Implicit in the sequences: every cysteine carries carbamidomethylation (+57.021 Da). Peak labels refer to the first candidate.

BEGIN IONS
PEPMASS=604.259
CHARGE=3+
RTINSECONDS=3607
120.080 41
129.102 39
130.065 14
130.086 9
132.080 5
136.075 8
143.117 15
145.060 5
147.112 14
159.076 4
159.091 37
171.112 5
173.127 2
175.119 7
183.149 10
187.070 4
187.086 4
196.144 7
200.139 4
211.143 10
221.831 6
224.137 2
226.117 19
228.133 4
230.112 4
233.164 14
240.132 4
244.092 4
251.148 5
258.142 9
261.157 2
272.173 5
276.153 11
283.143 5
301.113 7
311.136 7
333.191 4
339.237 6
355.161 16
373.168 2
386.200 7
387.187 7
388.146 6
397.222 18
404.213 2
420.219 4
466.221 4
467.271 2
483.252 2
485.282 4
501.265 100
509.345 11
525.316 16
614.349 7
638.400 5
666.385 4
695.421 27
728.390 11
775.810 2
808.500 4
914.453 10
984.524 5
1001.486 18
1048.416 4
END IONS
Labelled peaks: 120.080: imm F | 129.102: y(1)-H2O | 130.086: y(1)-NH3 | 147.112: y(1) | 159.091: imm W | 233.164: a(2) | 261.157: b(2) | 333.191: y(2) | 420.219: y(3) | 775.810: y(12) 2+ | 1048.416: y(8)
ID: LFDMQQHECAMSWK
Est. probability: 90%
Bond coverage: 5 of 13
Neutral mass: 1809.755 Da
Order not shown by the fragments: L1-F2, D3-Q6, H7-M11
Probable second peptide in the scan: GIKPIWISGENIPQEK, charge 3, m/z 603.66; its peaks: 171.112: b(2) | 276.153: y(2) | 404.213: y(3) | 501.265: y(4) | 614.349: y(5) | 695.421: b(6) | 728.390: y(6) | 808.500: b(7) | 914.453: y(8) | 1001.486: y(9)

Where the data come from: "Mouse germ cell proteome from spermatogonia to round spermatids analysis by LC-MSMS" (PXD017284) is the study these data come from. Species: Mus musculus. Conditions of this sample: material: male germ cells; fraction: fraction 3. Protease for the digest: trypsin. The fragmentation method was HCD, and the measurements were made on Q Exactive HF.